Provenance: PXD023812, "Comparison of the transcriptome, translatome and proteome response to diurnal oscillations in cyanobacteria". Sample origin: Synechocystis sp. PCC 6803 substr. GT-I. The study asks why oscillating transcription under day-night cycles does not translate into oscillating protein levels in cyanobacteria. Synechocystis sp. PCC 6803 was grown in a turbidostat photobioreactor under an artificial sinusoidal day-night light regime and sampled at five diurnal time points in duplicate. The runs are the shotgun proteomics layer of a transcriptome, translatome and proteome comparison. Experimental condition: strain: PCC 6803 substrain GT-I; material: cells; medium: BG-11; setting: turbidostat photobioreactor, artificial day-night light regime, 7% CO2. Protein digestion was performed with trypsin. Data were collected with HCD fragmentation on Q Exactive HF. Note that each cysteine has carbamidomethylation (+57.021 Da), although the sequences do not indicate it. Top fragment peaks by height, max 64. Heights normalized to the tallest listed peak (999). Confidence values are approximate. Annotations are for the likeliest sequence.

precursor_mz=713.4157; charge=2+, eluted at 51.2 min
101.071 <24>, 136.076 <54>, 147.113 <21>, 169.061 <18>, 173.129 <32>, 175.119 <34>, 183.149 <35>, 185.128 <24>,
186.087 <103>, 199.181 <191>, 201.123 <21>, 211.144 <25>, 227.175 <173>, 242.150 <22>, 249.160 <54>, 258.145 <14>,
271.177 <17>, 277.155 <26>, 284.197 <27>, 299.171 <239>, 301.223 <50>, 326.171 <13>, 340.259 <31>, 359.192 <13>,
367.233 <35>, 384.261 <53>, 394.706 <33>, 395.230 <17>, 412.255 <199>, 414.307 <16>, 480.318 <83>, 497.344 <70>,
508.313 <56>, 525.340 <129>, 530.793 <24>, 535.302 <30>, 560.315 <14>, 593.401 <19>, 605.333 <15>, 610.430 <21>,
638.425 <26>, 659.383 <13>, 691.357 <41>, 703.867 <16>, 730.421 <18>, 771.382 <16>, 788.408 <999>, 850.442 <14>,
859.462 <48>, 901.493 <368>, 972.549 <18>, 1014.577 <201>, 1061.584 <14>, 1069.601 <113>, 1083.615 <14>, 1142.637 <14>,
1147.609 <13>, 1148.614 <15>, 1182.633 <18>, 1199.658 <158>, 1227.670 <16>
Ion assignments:
- y7, 788.41
- y8, 901.49
- internal-LGQ, 299.17
- y9, 1014.58
- b4, 412.26
- a2, 199.18
- b2, 227.18
- y11, 1199.66
- b5, 525.34
- internal-GQ, 186.09
- a5, 497.34
- b5-NH3, 508.31
- a4, 384.26
- y6, 691.36
- internal-IP-CO, 183.15
- y1, 175.12
- y7^2, 394.71
- internal-SL-CO, 173.13
- b3, 284.20
- b6, 638.43
- internal-IP, 211.14
- immonium Q, 101.07
- internal-QI, 242.15
- internal-SL, 201.12
- a6, 610.43
- y11-NH3, 1182.63
- b4-NH3, 395.23
- y7-NH3, 771.38
- y10, 1142.64
Assignment: LLGQIIPGCSLVR
How sure: confident
Modified residues: only the fixed ones; Molecular formula: C63H112N18O17S; Monoisotopic mass: 1424.8174 Da; Matched intensity: 79%; Bond coverage: 7 of 12; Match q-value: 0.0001; Protein: Slr1342 protein (slr1342, P74079); Position in protein: 394-406; Species: Synechocystis sp.; Observed mass: 1424.817 Da